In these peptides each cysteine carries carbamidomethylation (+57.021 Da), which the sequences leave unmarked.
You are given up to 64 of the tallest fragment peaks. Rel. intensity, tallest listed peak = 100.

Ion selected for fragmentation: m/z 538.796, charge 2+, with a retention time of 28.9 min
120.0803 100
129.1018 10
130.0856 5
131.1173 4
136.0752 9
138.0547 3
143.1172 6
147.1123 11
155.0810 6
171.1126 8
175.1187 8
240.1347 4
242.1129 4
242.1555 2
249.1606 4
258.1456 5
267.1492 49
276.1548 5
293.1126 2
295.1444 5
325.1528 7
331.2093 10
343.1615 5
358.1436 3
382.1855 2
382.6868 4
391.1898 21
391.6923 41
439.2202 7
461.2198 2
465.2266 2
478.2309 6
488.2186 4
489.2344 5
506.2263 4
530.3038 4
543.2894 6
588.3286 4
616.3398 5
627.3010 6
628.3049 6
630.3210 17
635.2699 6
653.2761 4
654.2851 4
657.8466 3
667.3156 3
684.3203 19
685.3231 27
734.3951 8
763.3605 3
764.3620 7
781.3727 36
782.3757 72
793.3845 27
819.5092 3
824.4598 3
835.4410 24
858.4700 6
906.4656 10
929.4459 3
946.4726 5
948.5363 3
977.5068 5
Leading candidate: VAIYSPDGVR
Confidence in the match: 85%
Other contenders: IQTGFNQLR 10%
Different peptides fit this precursor.
Bonds covered: 7 of 9
Measured neutral mass: 1075.577 Da
Assigned peaks (best match): 793.3845 y7; 630.3210 y6; 331.2093 y3; 906.4656 y8; 136.0752 imm(Y); 175.1187 y1; 171.1126 b2; 543.2894 y5; 143.1172 a2; 977.5068 y9
Looks chimeric with: FFPGSTYEK, 2+, precursor 538.26. Ions: 147.1123 y1; 276.1548 y2; 295.1444 b2; 439.2202 y3; 627.3010 y5; 684.3203 y6; 781.3727 y7

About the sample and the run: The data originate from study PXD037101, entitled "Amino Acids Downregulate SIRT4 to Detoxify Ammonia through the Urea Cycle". The specimen is from Mus musculus. Sample conditions: material: liver; extract: carbamyl-lysine peptide immunoenrichment. Digestion enzyme: trypsin. The measurements used Orbitrap Fusion Lumos as the mass spectrometer and HCD for fragmentation.